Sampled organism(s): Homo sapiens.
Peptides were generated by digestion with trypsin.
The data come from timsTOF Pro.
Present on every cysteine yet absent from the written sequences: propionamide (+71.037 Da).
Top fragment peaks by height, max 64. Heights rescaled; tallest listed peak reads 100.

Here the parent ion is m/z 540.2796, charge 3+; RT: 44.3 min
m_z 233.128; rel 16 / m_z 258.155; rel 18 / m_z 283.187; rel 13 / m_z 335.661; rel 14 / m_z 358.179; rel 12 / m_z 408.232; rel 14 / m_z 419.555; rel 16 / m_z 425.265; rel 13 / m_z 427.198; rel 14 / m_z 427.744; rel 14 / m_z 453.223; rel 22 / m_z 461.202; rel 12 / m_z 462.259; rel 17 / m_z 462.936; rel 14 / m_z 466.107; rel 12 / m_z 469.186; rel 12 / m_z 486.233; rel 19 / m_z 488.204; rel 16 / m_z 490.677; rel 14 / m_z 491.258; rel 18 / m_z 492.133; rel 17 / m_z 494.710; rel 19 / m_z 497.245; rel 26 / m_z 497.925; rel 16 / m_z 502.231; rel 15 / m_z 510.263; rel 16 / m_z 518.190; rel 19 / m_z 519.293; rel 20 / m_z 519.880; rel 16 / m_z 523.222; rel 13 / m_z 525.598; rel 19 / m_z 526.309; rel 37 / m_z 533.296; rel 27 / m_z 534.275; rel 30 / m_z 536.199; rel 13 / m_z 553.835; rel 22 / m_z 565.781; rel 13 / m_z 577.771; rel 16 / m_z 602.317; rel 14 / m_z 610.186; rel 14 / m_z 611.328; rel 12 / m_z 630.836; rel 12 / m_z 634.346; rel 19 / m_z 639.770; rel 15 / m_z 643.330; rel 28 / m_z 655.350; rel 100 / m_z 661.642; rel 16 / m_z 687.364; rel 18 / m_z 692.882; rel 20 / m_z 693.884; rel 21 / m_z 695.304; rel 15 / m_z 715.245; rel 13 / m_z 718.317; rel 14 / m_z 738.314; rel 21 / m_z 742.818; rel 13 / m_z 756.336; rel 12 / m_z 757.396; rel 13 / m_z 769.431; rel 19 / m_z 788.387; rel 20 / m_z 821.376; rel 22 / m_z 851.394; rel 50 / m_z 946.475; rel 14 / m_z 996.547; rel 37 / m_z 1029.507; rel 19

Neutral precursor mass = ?
By the relation M = (m/z − 1.00728) × 3, M is 1617.817 Da.

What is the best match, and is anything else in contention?
- M[Oxidation]SPYKDILETHLR | near certain, 99%

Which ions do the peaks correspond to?
| m/z | ion |
|---|---|
| 408.23 | y3-NH3 |
| 425.27 | y3 |
| 462.26 | y11³⁺ |
| 526.31 | y4 |
| 534.28 | precursor-H2O³⁺ |
| 655.35 | y5 |
| 692.88 | y11²⁺ |
| 738.31 | b6 |
| 851.39 | b7 |
| 946.48 | b8-H2O |
| 996.55 | y8 |